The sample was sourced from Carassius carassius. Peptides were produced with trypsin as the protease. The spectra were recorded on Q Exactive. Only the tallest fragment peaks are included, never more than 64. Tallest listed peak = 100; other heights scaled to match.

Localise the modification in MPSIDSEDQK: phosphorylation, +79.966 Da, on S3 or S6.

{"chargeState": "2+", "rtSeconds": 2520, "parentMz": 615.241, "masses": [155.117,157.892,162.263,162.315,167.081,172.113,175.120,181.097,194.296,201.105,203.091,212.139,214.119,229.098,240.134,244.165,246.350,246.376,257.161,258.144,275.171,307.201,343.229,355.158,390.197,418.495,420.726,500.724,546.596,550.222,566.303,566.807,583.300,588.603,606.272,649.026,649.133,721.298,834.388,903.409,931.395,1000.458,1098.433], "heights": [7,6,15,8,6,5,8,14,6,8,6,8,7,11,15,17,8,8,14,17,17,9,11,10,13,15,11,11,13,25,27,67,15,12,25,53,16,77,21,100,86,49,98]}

The answer is S3, corresponding to MPS[+79.9663]IDSEDQK. The observation of y5 at 606.272, y6 at 721.298 and y7 at 834.388 is consistent with S3 and inconsistent with S6.

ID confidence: 99%
Peak assignments:
275.171  y2
390.197  y3
606.272  y5
721.298  y6
834.388  y7
1098.433  y9
229.098  b2
257.161  y2-H2O
258.144  y2-NH3
903.409  y8-H3PO4
1000.458  y9-H3PO4
201.105  a2